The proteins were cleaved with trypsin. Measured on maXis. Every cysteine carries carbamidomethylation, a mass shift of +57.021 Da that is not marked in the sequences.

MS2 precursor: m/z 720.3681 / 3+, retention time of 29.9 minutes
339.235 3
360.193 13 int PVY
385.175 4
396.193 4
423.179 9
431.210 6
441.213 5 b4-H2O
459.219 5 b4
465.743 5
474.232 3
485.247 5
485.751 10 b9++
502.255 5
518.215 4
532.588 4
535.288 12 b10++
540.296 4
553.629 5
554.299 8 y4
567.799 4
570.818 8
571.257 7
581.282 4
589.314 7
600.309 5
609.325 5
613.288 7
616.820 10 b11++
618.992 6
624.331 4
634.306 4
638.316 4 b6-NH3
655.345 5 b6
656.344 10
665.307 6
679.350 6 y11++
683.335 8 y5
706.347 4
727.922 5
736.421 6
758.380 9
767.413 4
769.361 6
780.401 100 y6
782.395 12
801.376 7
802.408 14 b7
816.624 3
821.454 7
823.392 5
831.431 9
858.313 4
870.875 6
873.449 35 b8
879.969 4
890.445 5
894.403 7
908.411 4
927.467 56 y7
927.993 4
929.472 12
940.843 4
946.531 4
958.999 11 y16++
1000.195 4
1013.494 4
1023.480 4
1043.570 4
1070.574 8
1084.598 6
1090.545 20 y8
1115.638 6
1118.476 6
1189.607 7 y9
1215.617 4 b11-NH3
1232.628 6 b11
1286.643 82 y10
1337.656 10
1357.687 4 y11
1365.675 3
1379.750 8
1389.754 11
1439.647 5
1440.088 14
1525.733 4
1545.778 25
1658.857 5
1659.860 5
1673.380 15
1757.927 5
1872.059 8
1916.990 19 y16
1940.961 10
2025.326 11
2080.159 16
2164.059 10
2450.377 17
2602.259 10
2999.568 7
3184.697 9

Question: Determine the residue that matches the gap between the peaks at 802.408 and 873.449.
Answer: Between the peaks lies a gap of 71.041, matching alanine (A), for which the residue mass is 71.037.

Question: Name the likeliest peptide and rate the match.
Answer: NKESPVFAPVYFPEELHR 99%